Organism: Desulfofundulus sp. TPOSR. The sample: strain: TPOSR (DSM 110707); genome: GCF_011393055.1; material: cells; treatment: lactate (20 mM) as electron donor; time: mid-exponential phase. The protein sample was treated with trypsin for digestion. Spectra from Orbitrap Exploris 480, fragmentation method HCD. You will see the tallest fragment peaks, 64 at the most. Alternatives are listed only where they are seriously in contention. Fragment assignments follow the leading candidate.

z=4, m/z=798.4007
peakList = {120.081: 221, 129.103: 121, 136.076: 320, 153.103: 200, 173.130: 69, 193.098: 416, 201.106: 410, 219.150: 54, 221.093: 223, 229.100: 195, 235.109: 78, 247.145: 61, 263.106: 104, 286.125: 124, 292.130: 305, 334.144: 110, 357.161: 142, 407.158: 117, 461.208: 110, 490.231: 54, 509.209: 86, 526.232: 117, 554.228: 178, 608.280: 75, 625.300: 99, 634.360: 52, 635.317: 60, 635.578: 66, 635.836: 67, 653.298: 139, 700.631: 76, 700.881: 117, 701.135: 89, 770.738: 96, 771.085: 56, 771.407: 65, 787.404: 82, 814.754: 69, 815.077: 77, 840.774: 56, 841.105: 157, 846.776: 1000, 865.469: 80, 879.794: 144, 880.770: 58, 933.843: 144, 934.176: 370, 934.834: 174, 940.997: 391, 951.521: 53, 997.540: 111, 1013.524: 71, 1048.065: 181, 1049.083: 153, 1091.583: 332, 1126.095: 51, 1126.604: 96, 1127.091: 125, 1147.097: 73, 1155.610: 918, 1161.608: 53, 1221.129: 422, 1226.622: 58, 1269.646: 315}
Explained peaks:
immonium F	120.081
immonium Y	136.076
a(2)	193.098
internal PM-CO	201.106
internal FV-CO	219.150
b(2)	221.093
internal PM	229.100
internal YA	235.109
internal FV	247.145
internal DF	263.106
internal PMG	286.125
b(3)	292.130
internal ADF	334.144
internal PMGA	357.161
b(4)	407.158
a(5)	526.232
b(5)	554.228
a(6)	625.300
b(6)	653.298
y(20)+++	770.738
y(22)+++	846.776
y(23)+++	879.794
y(15)++	940.997
y(16)++	997.540
y(7)	1013.524
y(17)++	1048.065
y(18)++	1091.583
y(8)	1126.604
y(19)++	1127.091
y(20)-NH3++	1147.097
y(20)++	1155.610
y(21)++	1221.129
y(22)++	1269.646
Likeliest peptide: GYADFVPMGASTIPLRGSEDIM[+15.9949]W[+15.9949]TIKFR - 99%
Monoisotopic mass: 3189.5627 Da
Mass error: +3.4 ppm
Backbone bonds with an ion: 14 of 27